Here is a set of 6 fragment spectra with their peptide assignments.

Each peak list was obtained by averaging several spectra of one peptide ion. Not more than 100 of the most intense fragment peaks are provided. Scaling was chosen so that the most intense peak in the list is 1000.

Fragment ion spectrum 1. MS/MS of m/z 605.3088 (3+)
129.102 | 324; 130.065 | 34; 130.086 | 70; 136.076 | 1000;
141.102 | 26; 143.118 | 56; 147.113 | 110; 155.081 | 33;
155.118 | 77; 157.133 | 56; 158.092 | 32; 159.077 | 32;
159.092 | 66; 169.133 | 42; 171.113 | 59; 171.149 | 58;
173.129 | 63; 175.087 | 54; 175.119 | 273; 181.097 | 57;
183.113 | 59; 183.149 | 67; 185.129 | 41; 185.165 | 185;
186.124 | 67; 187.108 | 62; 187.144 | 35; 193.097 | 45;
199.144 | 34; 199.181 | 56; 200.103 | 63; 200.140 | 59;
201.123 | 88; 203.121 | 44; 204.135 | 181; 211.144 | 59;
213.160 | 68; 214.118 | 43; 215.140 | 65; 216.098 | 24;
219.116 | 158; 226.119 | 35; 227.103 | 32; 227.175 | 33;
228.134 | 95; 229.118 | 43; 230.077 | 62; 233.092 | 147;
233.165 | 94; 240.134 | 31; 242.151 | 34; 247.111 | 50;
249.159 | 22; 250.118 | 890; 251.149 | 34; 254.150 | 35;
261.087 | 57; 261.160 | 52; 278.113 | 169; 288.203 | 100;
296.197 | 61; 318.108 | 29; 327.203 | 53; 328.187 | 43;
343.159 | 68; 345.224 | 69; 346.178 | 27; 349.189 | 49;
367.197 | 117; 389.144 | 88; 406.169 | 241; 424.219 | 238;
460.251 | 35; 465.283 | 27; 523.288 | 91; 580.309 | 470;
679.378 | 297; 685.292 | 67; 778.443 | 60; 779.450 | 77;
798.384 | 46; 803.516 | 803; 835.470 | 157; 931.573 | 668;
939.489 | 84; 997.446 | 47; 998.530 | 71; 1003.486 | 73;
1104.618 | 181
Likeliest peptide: INDW[+15.9949]ASIYGVVGVGYGK, probability 99%
Explained intensity: 39%
Interpreted peaks: 147.11 [y1], 204.14 [y2], 367.20 [y3], 424.22 [y4], 523.29 [y5], 580.31 [y6], 679.38 [y7], 778.44 [y8], 835.47 [y9], 998.53 [y10], 228.13 [b2], 343.16 [b3], 129.10 [y1-H2O], 130.09 [y1-NH3], 186.12 [y2-H2O], 187.11 [y2-NH3], 349.19 [y3-H2O], 685.29 [b6-H2O], 798.38 [b7-H2O], 200.14 [a2], 214.12 [internal-GVG], 278.11 [internal-GYG], 389.14 [internal-DW[+15.9949]A], 136.08 [Y immonium], 159.09 [W immonium]

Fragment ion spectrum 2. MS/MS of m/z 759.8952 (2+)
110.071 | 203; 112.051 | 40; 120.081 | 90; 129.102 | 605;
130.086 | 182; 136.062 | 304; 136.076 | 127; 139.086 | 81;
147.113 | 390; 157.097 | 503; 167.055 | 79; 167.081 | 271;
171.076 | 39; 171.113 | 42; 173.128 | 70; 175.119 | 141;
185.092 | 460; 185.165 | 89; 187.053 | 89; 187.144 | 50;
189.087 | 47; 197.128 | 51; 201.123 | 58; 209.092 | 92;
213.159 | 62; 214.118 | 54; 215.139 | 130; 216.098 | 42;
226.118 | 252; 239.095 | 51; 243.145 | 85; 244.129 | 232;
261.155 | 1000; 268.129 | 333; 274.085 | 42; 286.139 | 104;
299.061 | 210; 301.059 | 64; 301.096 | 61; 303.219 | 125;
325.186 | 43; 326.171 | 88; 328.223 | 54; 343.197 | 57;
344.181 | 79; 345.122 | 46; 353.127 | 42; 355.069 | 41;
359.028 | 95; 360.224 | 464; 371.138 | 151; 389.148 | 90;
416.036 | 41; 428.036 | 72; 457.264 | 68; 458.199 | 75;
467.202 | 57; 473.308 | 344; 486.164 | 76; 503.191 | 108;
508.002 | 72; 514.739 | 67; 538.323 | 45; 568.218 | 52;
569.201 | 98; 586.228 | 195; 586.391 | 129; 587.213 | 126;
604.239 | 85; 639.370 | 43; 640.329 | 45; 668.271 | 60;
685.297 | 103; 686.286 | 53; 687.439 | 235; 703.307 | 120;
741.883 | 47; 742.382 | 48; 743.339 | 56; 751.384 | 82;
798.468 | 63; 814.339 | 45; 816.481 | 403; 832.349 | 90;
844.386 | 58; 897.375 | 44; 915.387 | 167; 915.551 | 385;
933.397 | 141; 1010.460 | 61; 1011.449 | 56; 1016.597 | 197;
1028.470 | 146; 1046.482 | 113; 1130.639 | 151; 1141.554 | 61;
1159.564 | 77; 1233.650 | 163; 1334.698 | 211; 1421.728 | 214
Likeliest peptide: PSTCNTVETLLVNK, probability 99%
Explained intensity: 75%
Interpreted peaks: 147.11 [y1], 261.16 [y2], 360.22 [y3], 473.31 [y4], 586.39 [y5], 687.44 [y6], 816.48 [y7], 915.55 [y8], 1016.60 [y9], 1130.64 [y10], 1233.65 [y11], 1334.70 [y12], 1421.73 [y13], 185.09 [b2], 286.14 [b3], 389.15 [b4], 503.19 [b5], 604.24 [b6], 703.31 [b7], 832.35 [b8], 933.40 [b9], 1046.48 [b10], 1159.56 [b11], 129.10 [y1-H2O], 130.09 [y1-NH3], 243.15 [y2-H2O], 244.13 [y2-NH3], 343.20 [y3-NH3], 798.47 [y7-H2O], 167.08 [b2-H2O], 268.13 [b3-H2O], 371.14 [b4-H2O], 486.16 [b5-NH3], 586.23 [b6-H2O], 587.21 [b6-NH3], 685.30 [b7-H2O], 686.29 [b7-NH3], 814.34 [b8-H2O], 915.39 [b9-H2O], 1028.47 [b10-H2O], 1141.55 [b11-H2O], 157.10 [a2], 751.38 [prec-NH3++], 171.08 [internal-ST-H2O], 173.13 [internal-TV-CO], 185.17 [internal-LV-CO], 187.14 [internal-TL-CO], 189.09 [internal-ST], 197.13 [internal-TL-H2O], 201.12 [internal-TV], 213.16 [internal-LV], 214.12 [internal-VN], 215.14 [internal-TL], 216.10 [internal-NT], 326.17 [internal-ETL-H2O], 328.22 [internal-TLL], 344.18 [internal-ETL], 457.26 [internal-ETLL]

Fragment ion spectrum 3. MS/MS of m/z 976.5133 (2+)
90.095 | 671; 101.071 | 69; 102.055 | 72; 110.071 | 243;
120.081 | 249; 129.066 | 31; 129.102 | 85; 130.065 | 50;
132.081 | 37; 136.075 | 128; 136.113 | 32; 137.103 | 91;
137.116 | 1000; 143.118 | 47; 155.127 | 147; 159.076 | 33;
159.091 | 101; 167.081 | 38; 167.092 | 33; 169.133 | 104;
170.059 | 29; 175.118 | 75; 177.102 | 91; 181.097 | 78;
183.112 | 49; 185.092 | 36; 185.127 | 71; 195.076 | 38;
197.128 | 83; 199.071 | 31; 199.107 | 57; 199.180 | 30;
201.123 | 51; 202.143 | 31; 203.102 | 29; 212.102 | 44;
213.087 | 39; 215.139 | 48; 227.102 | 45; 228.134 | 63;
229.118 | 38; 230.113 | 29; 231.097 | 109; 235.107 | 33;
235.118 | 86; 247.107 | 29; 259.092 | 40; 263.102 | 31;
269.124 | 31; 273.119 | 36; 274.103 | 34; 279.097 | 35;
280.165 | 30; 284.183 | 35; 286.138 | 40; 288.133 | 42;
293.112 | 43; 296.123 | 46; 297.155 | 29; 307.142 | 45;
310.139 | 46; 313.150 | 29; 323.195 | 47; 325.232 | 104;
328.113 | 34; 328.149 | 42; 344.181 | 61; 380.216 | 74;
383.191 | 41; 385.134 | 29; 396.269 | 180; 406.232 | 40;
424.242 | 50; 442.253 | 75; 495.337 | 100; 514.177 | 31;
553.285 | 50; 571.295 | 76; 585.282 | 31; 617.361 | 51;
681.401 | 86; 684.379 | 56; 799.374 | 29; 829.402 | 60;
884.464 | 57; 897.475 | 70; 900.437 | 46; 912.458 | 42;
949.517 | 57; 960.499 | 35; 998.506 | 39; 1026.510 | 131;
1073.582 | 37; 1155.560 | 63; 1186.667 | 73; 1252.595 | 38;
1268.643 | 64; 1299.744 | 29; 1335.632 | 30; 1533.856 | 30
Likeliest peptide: GFK[+8.0142]TEIIEESEGEVAGIK[+8.0142], probability 99%
Explained intensity: 39%
Interpreted peaks: 155.13 [y1], 325.23 [y3], 396.27 [y4], 495.34 [y5], 681.40 [y7], 897.48 [y9], 1026.51 [y10], 1155.56 [y11], 1268.64 [y12], 442.25 [b4], 571.30 [b5], 684.38 [b6], 137.12 [y1-H2O], 323.20 [b3-H2O], 424.24 [b4-H2O], 553.29 [b5-H2O], 177.10 [a2], 228.13 [internal-VAG], 274.10 [internal-SEG], 286.14 [internal-GEV], 344.18 [internal-TEI], 102.06 [E immonium], 120.08 [F immonium]

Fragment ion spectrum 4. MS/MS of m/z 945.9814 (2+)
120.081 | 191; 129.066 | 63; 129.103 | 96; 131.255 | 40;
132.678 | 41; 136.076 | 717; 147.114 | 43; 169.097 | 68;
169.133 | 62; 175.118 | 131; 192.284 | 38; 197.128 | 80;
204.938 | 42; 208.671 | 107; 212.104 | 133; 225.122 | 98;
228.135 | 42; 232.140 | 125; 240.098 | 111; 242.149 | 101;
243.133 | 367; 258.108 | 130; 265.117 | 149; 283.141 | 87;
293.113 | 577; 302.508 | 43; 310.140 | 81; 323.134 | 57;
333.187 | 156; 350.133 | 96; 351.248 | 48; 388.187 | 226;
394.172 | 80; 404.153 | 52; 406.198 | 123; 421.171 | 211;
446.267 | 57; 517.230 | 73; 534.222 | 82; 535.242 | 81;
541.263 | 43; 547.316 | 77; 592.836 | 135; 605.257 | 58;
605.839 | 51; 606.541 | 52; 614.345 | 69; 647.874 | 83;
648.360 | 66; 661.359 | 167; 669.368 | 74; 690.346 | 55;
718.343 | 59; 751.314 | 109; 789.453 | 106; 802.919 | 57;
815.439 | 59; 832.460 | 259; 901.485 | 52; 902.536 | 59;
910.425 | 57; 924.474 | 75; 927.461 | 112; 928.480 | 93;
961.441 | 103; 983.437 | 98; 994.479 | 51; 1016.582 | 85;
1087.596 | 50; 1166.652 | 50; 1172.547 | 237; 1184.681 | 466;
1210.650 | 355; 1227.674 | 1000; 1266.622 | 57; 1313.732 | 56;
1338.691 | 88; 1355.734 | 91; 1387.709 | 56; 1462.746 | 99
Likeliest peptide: EIYEQPNAIK[+43.9898]NTLTGR, probability 99%
Explained intensity: 31%
Interpreted peaks: 175.12 [y1], 232.14 [y2], 333.19 [y3], 446.27 [y4], 547.32 [y5], 661.36 [y6], 243.13 [b2], 406.20 [b3], 535.24 [b4], 815.44 [y7-H2O], 1210.65 [y11-H2O], 225.12 [b2-H2O], 388.19 [b3-H2O], 517.23 [b4-H2O], 283.14 [internal-PNA], 421.17 [internal-YEQ], 136.08 [Y immonium]

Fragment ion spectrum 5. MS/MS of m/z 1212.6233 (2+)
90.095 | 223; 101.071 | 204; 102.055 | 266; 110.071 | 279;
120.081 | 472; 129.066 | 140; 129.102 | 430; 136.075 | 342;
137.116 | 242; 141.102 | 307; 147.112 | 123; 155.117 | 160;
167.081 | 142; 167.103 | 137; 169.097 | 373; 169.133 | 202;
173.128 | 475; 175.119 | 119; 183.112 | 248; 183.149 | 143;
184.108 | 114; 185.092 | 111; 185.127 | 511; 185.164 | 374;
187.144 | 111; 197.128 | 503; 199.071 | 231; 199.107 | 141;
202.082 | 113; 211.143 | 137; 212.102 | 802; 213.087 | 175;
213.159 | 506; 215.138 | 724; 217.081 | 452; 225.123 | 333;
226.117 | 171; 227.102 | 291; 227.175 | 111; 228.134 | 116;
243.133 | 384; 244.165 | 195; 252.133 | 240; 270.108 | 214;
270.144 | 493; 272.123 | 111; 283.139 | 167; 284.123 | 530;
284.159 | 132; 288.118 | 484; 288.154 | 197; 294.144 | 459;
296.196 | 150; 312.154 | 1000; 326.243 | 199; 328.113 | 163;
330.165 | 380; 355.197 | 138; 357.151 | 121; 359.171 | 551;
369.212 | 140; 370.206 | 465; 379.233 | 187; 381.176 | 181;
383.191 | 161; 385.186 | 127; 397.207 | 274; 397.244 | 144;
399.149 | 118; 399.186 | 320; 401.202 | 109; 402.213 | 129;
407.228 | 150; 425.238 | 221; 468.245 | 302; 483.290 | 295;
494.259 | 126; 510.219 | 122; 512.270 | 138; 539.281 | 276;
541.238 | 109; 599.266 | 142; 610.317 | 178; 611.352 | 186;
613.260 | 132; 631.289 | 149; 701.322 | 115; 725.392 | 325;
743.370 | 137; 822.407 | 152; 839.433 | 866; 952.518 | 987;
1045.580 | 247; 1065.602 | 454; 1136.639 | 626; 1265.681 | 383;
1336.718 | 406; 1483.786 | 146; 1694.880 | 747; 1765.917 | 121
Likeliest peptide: EISLSEAPNFAEAIINNQIQGR[+10.0083], probability 99%
Explained intensity: 47%
Interpreted peaks: 185.13 [y1], 370.21 [y3], 483.29 [y4], 611.35 [y5], 725.39 [y6], 839.43 [y7], 952.52 [y8], 1065.60 [y9], 1136.64 [y10], 1265.68 [y11], 1336.72 [y12], 1483.79 [y13], 1694.88 [y15], 1765.92 [y16], 243.13 [b2], 330.17 [b3], 822.41 [y7-NH3], 225.12 [b2-H2O], 312.15 [b3-H2O], 425.24 [b4-H2O], 512.27 [b5-H2O], 102.06 [a1], 215.14 [a2], 270.11 [internal-SEA-H2O], 270.14 [internal-SLS-H2O], 272.12 [internal-AEA], 283.14 [internal-APN], 288.12 [internal-SEA], 288.15 [internal-SLS], 357.15 [internal-NNQ], 359.17 [internal-PNF], 401.20 [internal-LSEA], 101.07 [Q immonium], 120.08 [F immonium]

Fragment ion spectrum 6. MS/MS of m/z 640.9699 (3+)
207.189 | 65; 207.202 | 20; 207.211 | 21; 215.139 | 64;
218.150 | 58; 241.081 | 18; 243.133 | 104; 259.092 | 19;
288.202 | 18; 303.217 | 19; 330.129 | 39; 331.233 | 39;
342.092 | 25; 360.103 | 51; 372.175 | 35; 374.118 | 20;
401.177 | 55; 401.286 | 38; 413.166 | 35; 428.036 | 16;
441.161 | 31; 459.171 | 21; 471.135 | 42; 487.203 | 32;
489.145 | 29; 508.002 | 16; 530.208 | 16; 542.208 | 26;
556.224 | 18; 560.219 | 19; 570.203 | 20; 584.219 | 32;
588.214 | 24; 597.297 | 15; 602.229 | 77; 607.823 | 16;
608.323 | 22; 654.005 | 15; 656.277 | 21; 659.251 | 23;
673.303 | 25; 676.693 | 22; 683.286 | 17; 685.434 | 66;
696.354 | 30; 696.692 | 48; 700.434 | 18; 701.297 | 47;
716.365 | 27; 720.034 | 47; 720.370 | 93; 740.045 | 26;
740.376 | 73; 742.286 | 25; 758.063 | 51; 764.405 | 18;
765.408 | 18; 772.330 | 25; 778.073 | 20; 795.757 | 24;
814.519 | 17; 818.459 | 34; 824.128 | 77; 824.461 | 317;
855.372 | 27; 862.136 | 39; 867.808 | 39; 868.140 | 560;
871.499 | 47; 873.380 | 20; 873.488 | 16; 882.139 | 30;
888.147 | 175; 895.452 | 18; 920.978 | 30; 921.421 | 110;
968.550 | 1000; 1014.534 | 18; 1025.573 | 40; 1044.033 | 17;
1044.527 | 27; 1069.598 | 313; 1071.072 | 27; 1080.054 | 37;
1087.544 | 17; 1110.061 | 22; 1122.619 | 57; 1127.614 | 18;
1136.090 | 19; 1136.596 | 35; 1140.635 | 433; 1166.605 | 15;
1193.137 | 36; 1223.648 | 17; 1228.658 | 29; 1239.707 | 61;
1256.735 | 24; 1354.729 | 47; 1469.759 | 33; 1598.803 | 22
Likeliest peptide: LEEDDVAT[+79.9663]PGEGQVLLR, probability 99%
Explained intensity: 32%
Interpreted peaks: 288.20 [y2], 401.29 [y3], 685.43 [y6], 871.50 [y8], 968.55 [y9], 243.13 [b2], 372.18 [b3], 487.20 [b4], 602.23 [b5], 701.30 [b6], 772.33 [b7], 1122.62 [y11-H3PO4], 584.22 [b5-H2O], 683.29 [b6-H2O], 855.37 [b8-H3PO4], 215.14 [a2], 673.30 [a6], 330.13 [internal-DDV], 342.09 [internal-EDD-H2O], 360.10 [internal-EDD], 374.12 [internal-EED], 459.17 [internal-EDDV], 489.15 [internal-EEDD]

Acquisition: The sample under study is from Escherichia coli. Fragmentation mode: HCD.